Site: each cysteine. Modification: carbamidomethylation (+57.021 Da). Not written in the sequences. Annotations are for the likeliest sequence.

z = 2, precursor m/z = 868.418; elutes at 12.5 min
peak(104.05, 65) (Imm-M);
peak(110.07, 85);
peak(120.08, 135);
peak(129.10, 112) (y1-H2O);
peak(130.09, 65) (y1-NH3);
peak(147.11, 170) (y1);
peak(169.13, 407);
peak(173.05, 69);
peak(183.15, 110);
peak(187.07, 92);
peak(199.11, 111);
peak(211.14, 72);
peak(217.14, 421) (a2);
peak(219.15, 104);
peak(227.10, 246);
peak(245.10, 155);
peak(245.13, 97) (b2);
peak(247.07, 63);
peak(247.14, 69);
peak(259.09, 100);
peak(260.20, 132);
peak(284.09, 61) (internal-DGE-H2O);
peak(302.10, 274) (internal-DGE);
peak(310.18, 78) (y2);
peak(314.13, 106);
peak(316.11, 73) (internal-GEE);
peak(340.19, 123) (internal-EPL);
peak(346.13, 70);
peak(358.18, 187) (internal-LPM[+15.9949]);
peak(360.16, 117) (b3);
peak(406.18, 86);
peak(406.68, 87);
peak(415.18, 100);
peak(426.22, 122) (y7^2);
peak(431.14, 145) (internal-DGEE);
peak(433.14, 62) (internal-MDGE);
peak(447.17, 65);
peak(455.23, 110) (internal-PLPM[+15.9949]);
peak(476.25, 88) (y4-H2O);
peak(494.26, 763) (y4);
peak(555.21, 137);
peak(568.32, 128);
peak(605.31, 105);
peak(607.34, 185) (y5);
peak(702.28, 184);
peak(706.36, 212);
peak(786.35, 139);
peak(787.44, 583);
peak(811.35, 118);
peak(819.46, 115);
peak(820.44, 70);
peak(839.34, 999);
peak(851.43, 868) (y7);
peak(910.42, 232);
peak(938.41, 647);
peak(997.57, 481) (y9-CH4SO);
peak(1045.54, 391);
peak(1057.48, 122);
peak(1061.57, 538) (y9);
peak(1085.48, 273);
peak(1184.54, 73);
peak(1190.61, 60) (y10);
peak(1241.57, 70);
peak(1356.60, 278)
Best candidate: LMDGEEPLPM[+15.9949]LPSYK [very strong]
Modified residues: oxidation on M10; Calculated monoisotopic mass: 1734.8208 Da; Explained intensity: 42%; Cleavages seen: 9 of 14; Observed mass: 1734.821 Da; Order not shown by the fragments: L1-M2, G4-E5, P7-L8, P9-M10, P12-S13

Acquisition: Enzyme: trypsin. Acquired on Orbitrap Fusion Lumos.